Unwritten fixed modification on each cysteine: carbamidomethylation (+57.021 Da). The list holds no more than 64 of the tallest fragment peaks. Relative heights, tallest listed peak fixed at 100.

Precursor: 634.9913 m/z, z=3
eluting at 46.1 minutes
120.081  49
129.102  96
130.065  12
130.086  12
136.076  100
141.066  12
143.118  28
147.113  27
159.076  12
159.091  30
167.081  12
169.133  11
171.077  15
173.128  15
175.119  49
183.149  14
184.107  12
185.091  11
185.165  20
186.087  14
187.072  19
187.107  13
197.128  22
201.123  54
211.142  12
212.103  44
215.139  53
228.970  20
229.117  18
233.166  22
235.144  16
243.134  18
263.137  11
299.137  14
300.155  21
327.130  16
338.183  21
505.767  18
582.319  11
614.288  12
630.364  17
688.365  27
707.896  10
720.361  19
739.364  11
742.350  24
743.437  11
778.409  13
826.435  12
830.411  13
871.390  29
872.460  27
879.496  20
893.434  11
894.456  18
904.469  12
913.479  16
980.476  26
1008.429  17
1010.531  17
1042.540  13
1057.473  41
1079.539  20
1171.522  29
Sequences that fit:
1) GELVYYVVSDGSAKPYR [confident, 99%]
Mods: none
Theoretical neutral mass: 1901.9523 Da
Precursor mass error: -0.1 ppm
Matched intensity: 21%
Bonds covered: 8 of 16
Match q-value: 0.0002
Residues whose order the peaks leave open: G1-E2, V4-V7, G11-P15
Ion assignments:
175.119  y1
338.183  y2
778.409  y7
893.434  y8
980.476  y9
1079.539  y10
187.072  b2
300.155  b3
1010.531  b9
159.076  a2
136.076  immonium Y

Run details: Sample conditions: organism: Metallosphaera javensis; material: whole cells; treatment: none (host monoculture). Protease for the digest: trypsin. Precursors were fragmented using HCD; instrument: Orbitrap Exploris 480.